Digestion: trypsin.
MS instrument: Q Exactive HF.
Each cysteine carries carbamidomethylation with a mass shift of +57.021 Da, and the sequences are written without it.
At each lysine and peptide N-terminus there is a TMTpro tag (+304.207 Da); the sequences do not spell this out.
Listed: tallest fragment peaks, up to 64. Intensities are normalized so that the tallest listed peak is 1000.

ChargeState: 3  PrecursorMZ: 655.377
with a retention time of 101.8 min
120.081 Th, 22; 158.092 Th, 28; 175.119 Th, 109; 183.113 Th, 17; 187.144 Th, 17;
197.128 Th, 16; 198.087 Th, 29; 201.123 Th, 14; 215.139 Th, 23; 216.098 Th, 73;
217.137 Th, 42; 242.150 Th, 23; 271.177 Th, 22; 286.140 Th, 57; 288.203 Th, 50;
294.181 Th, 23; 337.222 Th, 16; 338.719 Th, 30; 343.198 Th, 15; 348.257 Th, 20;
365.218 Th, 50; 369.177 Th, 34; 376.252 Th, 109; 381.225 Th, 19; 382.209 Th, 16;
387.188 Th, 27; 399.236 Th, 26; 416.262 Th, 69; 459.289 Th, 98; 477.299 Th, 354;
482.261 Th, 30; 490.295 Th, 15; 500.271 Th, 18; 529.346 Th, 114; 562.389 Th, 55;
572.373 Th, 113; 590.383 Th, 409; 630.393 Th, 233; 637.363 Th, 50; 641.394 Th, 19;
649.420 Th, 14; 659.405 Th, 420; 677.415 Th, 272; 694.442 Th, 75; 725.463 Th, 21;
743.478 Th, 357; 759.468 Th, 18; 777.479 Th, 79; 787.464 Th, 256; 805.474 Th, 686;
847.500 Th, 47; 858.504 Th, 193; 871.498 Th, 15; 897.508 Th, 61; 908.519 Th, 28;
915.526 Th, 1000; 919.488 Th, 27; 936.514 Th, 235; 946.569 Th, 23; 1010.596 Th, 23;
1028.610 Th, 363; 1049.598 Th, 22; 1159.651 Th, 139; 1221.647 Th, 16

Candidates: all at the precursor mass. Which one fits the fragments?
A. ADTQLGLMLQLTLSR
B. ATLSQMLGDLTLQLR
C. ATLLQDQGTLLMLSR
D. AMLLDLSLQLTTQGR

Final answer: B, ATLSQMLGDLTLQLR.

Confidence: almost certain, 99%
Peak annotations:
* 175.119 = y1 +R
* 288.203 = y2 +L
* 416.262 = y3 +Q
* 529.346 = y4 +L
* 630.393 = y5 +T
* 743.478 = y6 +L
* 858.504 = y7 +D
* 915.526 = y8 +G
* 1028.610 = y9 +L
* 1159.651 = y10 +M
* 376.252 = b1 +A
* 477.299 = b2 +T
* 590.383 = b3 +L
* 677.415 = b4 +S
* 805.474 = b5 +Q
* 936.514 = b6 +M
* 1049.598 = b7 +L
* 1221.647 = b9 +GD
* 158.092 = y1-NH3
* 271.177 = y2-NH3
* 399.236 = y3-NH3
* 725.463 = y6-H2O
* 897.508 = y8-H2O
* 1010.596 = y9-H2O
* 459.289 = b2-H2O
* 572.373 = b3-H2O
* 659.405 = b4-H2O
* 787.464 = b5-H2O
* 919.488 = b6-NH3
* 348.257 = a1
* 562.389 = a3
* 649.420 = a4
* 777.479 = a5
* 908.519 = a6
* 183.113 = internal-LS-H2O
* 187.144 = internal-TL-CO
* 197.128 = internal-TL-H2O
* 198.087 = internal-SQ-H2O
* 201.123 = internal-LS
* 215.139 = internal-TL
* 216.098 = internal-SQ
* 242.150 = internal-LQ
* 286.140 = internal-LGD
* 343.198 = internal-TLQ
* 387.188 = internal-GDLT